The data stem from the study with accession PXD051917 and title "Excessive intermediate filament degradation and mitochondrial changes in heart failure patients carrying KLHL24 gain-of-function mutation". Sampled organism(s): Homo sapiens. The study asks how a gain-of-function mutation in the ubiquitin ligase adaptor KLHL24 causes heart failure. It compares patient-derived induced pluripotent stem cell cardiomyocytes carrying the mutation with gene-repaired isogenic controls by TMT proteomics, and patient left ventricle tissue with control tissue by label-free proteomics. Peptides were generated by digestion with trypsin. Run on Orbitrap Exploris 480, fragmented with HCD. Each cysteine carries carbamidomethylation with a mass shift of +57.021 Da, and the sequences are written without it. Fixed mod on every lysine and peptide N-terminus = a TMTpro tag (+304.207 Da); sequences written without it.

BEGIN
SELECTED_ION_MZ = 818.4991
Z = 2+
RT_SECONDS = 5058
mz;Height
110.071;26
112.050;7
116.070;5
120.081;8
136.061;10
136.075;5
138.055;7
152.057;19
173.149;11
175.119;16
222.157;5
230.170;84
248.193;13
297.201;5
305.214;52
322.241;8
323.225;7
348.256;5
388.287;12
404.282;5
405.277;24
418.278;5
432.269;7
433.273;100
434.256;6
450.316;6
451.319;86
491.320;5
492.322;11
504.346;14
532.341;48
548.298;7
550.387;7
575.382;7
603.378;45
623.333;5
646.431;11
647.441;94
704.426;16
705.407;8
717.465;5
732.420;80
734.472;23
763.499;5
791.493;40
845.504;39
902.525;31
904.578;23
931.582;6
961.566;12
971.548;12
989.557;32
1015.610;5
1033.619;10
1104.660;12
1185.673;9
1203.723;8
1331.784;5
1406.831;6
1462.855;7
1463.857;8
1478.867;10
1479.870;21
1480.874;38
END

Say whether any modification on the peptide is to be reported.
No, there is none to report.

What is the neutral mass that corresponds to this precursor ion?
1634.984 Da, from (m/z − 1.00728) × 2.

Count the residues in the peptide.
The peptide is 10 residues long.

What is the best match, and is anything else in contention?
* QVAELGSPVK	0.99

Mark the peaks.
451.319 is y1+, 550.387 is y2+, 647.441 is y3+, 734.472 is y4+, 791.493 is y5+, 904.578 is y6+, 1033.619 is y7+, 1104.660 is y8+, 1203.723 is y9+, 433.273 is b1+, 532.341 is b2+, 603.378 is b3+, 732.420 is b4+, 845.504 is b5+, 902.525 is b6+, 989.557 is b7+, 1185.673 is b9+, 1015.610 is y7-H2O+, 971.548 is b7-H2O+, 405.277 is a1+, 504.346 is a2+, 575.382 is a3+, 704.426 is a4+, 961.566 is a7+, 305.214 is cleaved tag

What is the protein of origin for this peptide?
Spondin-1 (SPON1, Q9HCB6), residues 258 to 267.

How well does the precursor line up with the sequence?
m/z (calc) = 818.4999; error = -1.0 ppm.

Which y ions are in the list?
y1, y2, y3, y4, y5, y6, y7, y8 and y9.

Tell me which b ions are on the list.
b1, b2, b3, b4, b5, b6, b7 and b9.